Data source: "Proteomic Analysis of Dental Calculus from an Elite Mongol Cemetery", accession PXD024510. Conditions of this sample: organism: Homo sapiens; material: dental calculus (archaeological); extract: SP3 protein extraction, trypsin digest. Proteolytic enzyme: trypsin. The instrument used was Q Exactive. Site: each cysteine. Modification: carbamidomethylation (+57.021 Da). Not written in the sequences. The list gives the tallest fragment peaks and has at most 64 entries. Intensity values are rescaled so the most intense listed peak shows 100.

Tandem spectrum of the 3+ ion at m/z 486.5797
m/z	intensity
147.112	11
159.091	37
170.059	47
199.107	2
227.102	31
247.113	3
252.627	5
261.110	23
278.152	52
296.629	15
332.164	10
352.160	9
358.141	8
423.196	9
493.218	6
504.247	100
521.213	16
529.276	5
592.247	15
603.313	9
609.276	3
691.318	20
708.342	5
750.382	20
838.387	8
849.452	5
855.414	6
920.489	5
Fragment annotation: 147.11 y1, 159.09 imm. W, 199.11 PE-CO internal, 227.10 PE internal, 252.63 y4 2+, 278.15 y2, 352.16 DVH internal, 358.14 PEM internal, 423.20 DVHA internal, 504.25 y4, 529.28 y9 2+, 603.31 y5, 609.28 b5, 708.34 b6, 750.38 y6, 849.45 y7, 855.41 b7, 920.49 y8
Sequences that fit:
1. WDVHAVFVPEMK (0.99)
Chemical formula: C69H100N16O17S
Explained intensity: 66%
Bonds covered: 8 of 11
Residues the ladder does not order: W1-V3, P9-E10